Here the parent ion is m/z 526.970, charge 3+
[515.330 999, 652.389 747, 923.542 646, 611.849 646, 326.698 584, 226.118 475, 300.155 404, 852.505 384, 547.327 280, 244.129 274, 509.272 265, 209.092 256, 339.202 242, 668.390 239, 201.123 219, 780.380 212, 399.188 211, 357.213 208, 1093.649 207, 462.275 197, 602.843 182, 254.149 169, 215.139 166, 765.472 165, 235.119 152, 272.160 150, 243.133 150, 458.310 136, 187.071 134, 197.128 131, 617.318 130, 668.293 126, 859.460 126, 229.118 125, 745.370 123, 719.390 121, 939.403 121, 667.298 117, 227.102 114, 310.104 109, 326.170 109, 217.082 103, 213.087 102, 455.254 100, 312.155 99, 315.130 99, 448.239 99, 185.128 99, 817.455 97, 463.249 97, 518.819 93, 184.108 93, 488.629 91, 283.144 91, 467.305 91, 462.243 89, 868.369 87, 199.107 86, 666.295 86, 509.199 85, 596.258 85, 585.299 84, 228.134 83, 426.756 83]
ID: DKLEGIASLHGGIIR (prob. 0.99)
Formula: C69H119N21O21 | Intensity explained: 70% | Bonds covered: 11 of 14 | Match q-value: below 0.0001 | Precursor neutral mass: 1577.888 Da | Order not shown by the fragments: G12-R15
Interpreted peaks: 185.128 = int. IA | 187.071 = int. EG | 201.123 = int. SL | 215.139 = int. LE-CO | 226.118 = b2-H2O | 227.102 = b2-NH3 | 228.134 = int. GGI | 235.119 = b4-NH3²⁺ | 243.133 = int. LE | 244.129 = b2 | 254.149 = int. IAS-H2O | 272.160 = int. IAS | 300.155 = int. LEG | 326.698 = y6²⁺ | 339.202 = b3-H2O | 357.213 = b3 | 426.756 = y8²⁺ | 455.254 = b9-H2O²⁺ | 458.310 = y4 | 462.275 = y9²⁺ | 488.629 = y14³⁺ | 515.330 = y5 | 518.819 = y10²⁺ | 547.327 = y11²⁺ | 602.843 = y12-H2O²⁺ | 611.849 = y12²⁺ | 652.389 = y6 | 668.390 = y13²⁺ | 765.472 = y7 | 852.505 = y8 | 923.542 = y9 | 1093.649 = y11

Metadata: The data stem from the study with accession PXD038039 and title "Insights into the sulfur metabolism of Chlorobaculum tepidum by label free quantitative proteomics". Sample organism: Chlorobaculum tepidum TLS. The enzyme used for digestion was trypsin. MS/MS fragmentation: HCD.